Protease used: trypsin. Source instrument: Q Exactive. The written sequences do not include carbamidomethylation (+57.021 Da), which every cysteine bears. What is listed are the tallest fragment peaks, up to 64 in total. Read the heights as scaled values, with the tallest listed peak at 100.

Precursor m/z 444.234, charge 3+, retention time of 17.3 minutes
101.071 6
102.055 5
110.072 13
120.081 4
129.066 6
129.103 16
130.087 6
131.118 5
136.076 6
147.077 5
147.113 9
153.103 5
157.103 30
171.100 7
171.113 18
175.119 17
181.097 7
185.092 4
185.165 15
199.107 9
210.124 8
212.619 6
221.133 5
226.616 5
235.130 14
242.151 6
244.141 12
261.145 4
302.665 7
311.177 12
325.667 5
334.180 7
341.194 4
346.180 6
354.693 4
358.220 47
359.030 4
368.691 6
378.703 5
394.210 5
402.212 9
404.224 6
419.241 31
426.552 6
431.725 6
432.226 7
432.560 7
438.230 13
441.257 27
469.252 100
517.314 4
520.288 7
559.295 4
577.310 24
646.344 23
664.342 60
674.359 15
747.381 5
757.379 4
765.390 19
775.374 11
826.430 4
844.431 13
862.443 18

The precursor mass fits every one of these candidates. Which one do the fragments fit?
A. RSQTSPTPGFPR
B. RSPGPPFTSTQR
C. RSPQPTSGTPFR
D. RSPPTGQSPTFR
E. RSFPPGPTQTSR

RSPQPTSGTPFR, choice C. Counting the matched b and y ions gives 5 for A, 5 for B, 15 for C, 6 for D and 2 for E.

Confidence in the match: 99%
Annotated peaks:
- 101.071: imm(Q)
- 120.081: imm(F)
- 171.100: b3++
- 171.113: internal-PT-CO
- 175.119: y1
- 181.097: internal-PT-H2O
- 185.092: internal-SP
- 199.107: internal-PT
- 210.124: y3++
- 226.616: b4-NH3++
- 235.130: b4++
- 244.141: b2
- 325.667: b6-NH3++
- 334.180: b6++
- 341.194: b3
- 346.180: internal-TPF
- 368.691: b7-H2O++
- 402.212: y3-NH3
- 419.241: y3
- 431.725: y8++
- 438.230: p-H2O+++
- 441.257: a4
- 469.252: b4
- 520.288: y4
- 559.295: y5-H2O
- 577.310: y5
- 664.342: y6
- 747.381: y7-H2O
- 765.390: y7
- 844.431: y8-H2O
- 862.443: y8